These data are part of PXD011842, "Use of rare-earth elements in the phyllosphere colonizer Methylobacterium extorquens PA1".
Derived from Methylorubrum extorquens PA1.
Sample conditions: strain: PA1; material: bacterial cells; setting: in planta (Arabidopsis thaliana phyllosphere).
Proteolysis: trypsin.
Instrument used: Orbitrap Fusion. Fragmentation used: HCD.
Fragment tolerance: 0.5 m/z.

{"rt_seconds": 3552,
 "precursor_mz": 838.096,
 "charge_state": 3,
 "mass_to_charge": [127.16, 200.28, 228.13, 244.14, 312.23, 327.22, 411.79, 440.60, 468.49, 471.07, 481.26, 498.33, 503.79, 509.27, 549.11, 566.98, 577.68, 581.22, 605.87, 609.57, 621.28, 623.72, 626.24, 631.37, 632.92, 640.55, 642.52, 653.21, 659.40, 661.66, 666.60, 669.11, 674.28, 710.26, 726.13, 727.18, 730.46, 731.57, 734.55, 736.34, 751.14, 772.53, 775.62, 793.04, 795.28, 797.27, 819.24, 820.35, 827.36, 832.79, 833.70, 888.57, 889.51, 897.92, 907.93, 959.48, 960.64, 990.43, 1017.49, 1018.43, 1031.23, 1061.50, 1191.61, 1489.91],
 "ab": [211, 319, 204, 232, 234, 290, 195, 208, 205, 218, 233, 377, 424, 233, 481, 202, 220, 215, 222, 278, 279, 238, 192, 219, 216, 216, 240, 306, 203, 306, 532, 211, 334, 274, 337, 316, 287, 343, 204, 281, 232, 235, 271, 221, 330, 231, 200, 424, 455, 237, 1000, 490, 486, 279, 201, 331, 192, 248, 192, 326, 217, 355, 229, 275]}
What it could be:
1) VVVKDGQPTVAQVMTATLSC[Carbamidomethyl]DHR (prob. 95%)
PTMs: carbamidomethylation on C20 | Formula: C105H178N32O35S2 | Monoisotopic mass: 2511.2574 Da | Matched intensity: 18% | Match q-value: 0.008 | Observed mass: 2511.266 Da
Ions assigned: y2 at 312.23, b13++ at 661.66, y5 at 674.28, y12++ at 710.26, y13-H2O++ at 736.34, y14++ at 795.28, y7 at 888.57, y8 at 959.48, y8 iso1 at 960.64, y10 at 1191.61, y13 at 1489.91